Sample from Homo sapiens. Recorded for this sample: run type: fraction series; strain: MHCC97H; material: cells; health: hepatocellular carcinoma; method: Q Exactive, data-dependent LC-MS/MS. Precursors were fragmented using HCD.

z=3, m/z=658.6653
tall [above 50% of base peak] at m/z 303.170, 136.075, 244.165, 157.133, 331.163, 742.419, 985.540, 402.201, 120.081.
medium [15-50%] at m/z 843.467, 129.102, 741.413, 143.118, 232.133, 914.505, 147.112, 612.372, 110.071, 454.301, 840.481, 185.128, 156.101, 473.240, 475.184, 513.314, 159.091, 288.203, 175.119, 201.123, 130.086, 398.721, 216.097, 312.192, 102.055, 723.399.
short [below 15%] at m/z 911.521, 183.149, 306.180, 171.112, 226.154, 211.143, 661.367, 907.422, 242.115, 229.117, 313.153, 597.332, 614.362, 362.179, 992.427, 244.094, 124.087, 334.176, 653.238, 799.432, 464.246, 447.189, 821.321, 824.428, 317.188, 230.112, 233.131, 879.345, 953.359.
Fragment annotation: y1 147.112 | y2 244.165 | y4 454.301 | y6 612.372 | y7 741.413 | y8 840.481 | y9 911.521 | b2 185.128 | b10 992.427 | y1-H2O 129.102 | y1-NH3 130.086 | y2-H2O 226.154 | y7-H2O 723.399 | a2 157.133 | int GGE 244.094 | int TPL 312.192 | Imm-E 102.055 | Imm-F 120.081
Hits:
1) AIGGEFSDTNAAVEGTPLPK, 90%
Share of listed intensity explained: 34%
Protein: Transforming acidic coiled-coil-containing protein 1 (TACC1, O75410)
Residues: 242-261
Organism: Homo sapiens